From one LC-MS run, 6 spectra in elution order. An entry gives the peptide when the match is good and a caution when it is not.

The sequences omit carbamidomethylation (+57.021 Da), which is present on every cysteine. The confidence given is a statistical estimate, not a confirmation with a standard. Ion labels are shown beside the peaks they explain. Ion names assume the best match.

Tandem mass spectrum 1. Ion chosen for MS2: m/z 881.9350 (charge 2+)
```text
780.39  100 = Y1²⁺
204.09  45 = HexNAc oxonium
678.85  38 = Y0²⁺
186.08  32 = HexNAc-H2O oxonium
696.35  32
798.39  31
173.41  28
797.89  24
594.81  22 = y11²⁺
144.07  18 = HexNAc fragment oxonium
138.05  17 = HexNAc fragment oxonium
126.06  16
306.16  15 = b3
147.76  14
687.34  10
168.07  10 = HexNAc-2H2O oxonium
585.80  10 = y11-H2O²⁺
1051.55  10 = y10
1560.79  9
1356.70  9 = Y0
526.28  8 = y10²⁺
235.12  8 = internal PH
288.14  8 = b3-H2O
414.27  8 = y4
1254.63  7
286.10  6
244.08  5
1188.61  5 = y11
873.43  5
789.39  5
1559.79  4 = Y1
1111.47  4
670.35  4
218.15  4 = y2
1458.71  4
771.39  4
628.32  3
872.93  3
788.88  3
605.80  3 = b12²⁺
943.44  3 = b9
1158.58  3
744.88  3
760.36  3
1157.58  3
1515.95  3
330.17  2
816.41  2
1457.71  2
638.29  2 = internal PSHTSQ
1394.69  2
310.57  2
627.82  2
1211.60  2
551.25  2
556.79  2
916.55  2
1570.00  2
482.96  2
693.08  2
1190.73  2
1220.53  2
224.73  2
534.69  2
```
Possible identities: {"APHPSHTSQPVAK with O-linked sugar of composition HexNAc2 (+406.159 Da); the site is not settled": "probable"}

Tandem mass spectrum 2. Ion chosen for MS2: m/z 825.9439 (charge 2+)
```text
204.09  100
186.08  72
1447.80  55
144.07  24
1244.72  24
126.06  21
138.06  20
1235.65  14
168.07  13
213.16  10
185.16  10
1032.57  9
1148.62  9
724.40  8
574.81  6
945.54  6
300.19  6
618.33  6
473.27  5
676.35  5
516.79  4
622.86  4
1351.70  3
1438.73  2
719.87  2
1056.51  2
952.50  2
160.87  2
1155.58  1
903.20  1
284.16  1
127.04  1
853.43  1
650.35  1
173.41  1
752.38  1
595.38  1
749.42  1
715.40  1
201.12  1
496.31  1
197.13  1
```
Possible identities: no confident match

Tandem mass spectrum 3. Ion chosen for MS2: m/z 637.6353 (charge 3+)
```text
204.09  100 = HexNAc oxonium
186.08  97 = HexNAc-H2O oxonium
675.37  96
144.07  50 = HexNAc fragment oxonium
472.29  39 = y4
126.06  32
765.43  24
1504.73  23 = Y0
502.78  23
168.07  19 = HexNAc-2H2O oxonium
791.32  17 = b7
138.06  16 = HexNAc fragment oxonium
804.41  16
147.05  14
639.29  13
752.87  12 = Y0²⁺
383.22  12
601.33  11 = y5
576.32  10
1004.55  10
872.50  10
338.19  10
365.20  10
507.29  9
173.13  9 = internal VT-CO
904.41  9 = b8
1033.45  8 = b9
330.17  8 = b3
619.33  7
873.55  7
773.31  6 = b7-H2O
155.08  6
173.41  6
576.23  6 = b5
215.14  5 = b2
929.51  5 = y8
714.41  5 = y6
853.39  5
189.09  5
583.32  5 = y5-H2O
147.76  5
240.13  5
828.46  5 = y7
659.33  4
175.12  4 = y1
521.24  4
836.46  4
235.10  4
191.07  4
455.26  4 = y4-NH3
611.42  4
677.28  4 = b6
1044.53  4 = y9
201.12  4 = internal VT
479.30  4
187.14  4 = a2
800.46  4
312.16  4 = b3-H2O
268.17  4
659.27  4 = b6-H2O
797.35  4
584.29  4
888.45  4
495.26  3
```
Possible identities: {"ITDMDTNLEPVTR, carrying O-linked sugar of composition HexNAc2 (+406.159 Da) at an undetermined site": "probable"}

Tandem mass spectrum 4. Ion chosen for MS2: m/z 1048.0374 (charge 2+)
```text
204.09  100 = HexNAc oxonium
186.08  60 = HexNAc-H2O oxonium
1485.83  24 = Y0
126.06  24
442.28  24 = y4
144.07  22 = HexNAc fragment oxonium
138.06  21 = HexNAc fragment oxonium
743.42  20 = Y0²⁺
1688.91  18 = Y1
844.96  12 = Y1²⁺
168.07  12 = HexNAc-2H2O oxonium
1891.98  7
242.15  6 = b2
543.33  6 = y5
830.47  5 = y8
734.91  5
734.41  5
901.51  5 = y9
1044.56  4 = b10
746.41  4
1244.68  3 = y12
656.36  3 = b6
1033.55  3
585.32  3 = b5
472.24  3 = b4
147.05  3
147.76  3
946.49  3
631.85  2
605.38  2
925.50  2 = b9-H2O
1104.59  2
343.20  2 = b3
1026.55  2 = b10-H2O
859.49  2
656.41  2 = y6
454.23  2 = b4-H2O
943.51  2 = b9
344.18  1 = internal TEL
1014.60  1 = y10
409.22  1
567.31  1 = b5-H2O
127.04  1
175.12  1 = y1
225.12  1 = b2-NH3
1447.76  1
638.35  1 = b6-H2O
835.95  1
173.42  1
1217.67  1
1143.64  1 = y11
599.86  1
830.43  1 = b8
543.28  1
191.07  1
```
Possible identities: {"IQTELASSLTPGLR with O-linked sugar of composition HexNAc3 (+609.238 Da); the site is not settled": "probable"}

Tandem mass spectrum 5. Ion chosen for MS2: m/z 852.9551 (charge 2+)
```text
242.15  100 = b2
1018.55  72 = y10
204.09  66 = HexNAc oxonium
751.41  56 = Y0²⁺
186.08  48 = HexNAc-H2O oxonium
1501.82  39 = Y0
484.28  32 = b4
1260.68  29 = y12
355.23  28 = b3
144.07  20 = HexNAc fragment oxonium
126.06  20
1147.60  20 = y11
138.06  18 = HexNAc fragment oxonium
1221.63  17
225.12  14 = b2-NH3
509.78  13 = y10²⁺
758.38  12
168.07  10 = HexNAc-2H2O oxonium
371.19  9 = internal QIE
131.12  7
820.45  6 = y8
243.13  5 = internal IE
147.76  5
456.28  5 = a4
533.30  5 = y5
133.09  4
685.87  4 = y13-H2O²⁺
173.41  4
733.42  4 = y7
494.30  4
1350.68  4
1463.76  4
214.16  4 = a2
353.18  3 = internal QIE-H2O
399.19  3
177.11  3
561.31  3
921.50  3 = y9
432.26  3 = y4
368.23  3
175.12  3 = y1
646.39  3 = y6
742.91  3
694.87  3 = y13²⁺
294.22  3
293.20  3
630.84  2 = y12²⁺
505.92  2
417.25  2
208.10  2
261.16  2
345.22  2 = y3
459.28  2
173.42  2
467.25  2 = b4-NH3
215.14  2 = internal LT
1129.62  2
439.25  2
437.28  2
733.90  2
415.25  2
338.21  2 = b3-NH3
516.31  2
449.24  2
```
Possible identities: {"IQIEPTSSLTSGLR and O-linked sugar of composition HexNAc1 (+203.079 Da), position not fixed by the fragments": "probable"}

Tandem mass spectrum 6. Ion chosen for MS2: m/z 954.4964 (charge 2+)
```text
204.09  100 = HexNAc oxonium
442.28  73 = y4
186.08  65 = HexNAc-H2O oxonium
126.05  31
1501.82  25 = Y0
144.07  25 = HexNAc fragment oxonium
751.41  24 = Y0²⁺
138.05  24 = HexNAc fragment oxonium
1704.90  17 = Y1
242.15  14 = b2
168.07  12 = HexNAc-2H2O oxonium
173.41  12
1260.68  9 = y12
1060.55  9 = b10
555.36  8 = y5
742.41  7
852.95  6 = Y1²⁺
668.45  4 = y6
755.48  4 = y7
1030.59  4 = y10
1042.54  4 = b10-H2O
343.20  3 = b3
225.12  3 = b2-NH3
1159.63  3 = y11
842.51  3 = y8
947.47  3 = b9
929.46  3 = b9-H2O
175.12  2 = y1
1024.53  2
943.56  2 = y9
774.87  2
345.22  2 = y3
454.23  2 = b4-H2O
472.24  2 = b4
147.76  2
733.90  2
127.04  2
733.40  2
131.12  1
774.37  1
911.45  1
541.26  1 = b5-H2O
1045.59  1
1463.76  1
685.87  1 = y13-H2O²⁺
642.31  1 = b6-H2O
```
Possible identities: {"IQTESTSSLIPGLR with O-linked sugar of composition HexNAc2 (+406.159 Da); the site is not settled": "probable"}

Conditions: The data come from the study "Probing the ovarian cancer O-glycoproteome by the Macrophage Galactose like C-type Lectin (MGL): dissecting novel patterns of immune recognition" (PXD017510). Species of origin: Homo sapiens. Sample details: strain: OVCAR-3; material: total cell lysate; genotype: COSMC knockout (SimpleCell); medium: RPMI 1640 with 10% fetal calf serum; health: ovarian cancer; extract: VVA lectin weak affinity chromatography Tn-glycopeptide enrichment. Peptides were generated by digestion with trypsin. How were the spectra acquired? On Orbitrap Fusion, using HCD.